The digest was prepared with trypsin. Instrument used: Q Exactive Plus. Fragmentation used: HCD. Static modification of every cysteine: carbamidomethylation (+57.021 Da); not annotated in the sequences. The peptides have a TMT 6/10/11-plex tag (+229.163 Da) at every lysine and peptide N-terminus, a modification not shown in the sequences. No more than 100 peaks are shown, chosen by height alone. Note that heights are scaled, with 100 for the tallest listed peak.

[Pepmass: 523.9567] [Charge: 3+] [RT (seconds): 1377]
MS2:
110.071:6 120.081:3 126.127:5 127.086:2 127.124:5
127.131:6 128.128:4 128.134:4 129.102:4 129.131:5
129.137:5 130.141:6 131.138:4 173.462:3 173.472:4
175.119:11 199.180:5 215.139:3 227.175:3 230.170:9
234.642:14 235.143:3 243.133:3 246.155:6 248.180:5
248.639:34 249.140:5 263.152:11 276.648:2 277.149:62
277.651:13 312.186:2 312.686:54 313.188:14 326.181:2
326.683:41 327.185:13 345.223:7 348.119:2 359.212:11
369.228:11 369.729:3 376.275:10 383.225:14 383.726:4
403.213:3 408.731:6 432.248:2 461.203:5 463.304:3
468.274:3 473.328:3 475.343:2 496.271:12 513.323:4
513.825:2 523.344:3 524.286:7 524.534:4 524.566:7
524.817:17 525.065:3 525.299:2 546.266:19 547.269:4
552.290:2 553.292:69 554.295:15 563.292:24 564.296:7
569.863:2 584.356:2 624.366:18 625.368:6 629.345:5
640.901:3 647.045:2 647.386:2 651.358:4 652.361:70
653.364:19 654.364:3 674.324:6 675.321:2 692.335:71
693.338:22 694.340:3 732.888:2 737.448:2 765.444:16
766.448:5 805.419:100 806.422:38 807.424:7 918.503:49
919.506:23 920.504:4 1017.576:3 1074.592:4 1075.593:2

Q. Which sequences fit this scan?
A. EHGVILEW[+31.9898]VAR, 0.90

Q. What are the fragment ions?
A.
- imm H, 110.07
- reporter ion, 126.13
- reporter ion, 127.12
- reporter ion, 127.13
- reporter ion, 128.13
- reporter ion, 128.13
- reporter ion, 129.13
- reporter ion, 129.14
- reporter ion, 130.14
- reporter ion, 131.14
- y1, 175.12
- internal IL-CO, 199.18
- internal LE-CO, 215.14
- internal IL, 227.18
- tag ion, 230.17
- internal LE, 243.13
- y2, 246.16
- b2²⁺, 248.64
- b2²⁺ M+1, 249.14
- b3²⁺, 277.15
- b3²⁺ M+1, 277.65
- b4²⁺, 326.68
- b4²⁺ M+1, 327.19
- y3, 345.22
- internal EW[+31.9898], 348.12
- b1, 359.21
- b5²⁺, 383.23
- b5²⁺ M+1, 383.73
- y6²⁺, 403.21
- internal LEW[+31.9898], 461.20
- a2, 468.27
- b2, 496.27
- y4-NH3, 546.27
- y4-NH3 M+1, 547.27
- b3, 553.29
- b3 M+1, 554.30
- y4, 563.29
- y4 M+1, 564.30
- a4, 624.37
- a4 M+1, 625.37
- b4, 652.36
- b4 M+1, 653.36
- b4 M+2, 654.36
- y5-H2O, 674.32
- y5, 692.34
- y5 M+1, 693.34
- y5 M+2, 694.34
- a5, 737.45
- b5, 765.44
- b5 M+1, 766.45
- y6, 805.42
- y6 M+1, 806.42
- y6 M+2, 807.42
- y7, 918.50
- y7 M+1, 919.51
- y7 M+2, 920.50
- y8, 1017.58
- y9, 1074.59
- y9 M+1, 1075.59

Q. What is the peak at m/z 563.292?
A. mz=563.292; ion=y4; description=the last 4 residues (WVAR), charge 1+

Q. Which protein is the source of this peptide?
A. Dehydrogenase-like protein (CTHT_0028640, G0S7S4, Chaetomium thermophilum), residues 308 to 318.

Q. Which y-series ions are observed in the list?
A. y1, y2, y3, y4, y5, y6, y7, y8 and y9.